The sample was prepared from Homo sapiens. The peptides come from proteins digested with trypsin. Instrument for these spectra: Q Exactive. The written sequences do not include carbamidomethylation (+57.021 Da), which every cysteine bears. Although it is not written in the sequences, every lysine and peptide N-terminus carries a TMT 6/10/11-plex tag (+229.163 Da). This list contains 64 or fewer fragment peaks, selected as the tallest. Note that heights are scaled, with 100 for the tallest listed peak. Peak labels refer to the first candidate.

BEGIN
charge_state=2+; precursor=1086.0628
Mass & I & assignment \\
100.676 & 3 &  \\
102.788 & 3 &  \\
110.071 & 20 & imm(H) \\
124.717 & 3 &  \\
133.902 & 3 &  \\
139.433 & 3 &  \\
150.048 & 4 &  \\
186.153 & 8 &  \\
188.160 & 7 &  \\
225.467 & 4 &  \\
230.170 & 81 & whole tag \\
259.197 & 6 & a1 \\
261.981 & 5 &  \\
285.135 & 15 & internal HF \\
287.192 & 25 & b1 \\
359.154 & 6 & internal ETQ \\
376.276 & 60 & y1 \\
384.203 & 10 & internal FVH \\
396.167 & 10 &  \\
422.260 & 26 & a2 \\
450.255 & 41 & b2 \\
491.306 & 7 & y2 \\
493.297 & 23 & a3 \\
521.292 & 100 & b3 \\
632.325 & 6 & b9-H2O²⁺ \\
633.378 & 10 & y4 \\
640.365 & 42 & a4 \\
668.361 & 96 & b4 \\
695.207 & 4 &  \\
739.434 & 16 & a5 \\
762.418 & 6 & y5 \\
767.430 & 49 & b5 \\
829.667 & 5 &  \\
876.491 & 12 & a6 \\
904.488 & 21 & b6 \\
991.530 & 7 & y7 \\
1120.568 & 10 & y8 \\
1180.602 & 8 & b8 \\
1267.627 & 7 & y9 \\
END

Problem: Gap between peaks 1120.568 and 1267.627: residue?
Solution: A gap of 147.059 fits phenylalanine (F), residue mass 147.068.

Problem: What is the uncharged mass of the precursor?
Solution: Take the m/z, subtract 1.00728, multiply what remains by 2, and you get 2170.111 Da.

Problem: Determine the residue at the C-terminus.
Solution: Lysine, K.

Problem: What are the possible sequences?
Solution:
* GYAFVHFETQEAADK, secure

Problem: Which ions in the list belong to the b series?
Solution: b1, b2, b3, b4, b5, b6 and b8.

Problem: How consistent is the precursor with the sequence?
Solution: Error in ppm: +0.5 (calculated m/z 1086.0623).

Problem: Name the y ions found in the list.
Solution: y1, y2, y4, y5, y7, y8 and y9.

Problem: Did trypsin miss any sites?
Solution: No, none.